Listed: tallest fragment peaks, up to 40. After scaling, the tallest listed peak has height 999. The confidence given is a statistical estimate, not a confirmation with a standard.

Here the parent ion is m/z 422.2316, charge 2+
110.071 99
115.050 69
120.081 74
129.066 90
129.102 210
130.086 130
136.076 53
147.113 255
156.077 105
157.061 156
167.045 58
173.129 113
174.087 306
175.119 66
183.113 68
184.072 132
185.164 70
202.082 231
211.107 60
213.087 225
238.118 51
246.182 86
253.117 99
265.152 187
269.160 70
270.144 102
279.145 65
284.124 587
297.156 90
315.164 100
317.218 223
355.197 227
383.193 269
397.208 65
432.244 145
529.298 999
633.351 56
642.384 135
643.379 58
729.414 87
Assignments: y1-H2O (129.102), y1-NH3 (130.086), y1 (147.113), a2 (174.087), b2-H2O (184.072), b2 (202.082), internal PD (213.087), y2 (246.182), y5++ (265.152), internal PDA (284.124), b3-H2O (297.156), b3 (315.164), y3 (317.218), internal PDAV (383.193), internal LPDA (397.208), y4 (432.244), y5 (529.298), y6 (642.384), y7 (729.414)
Likeliest peptide: NSLPDAVK, very strong
Formula: C36H62N10O13 | Calculated monoisotopic mass: 842.4498 Da | Share of listed intensity explained: 71% | Protein match: Eukaryotic translation initiation factor 6 (eIF6, P56538) | Stretches of unproven order: none

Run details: Sample from Drosophila melanogaster. Protease: trypsin. Acquisition details: instrument Q Exactive, fragmentation HCD.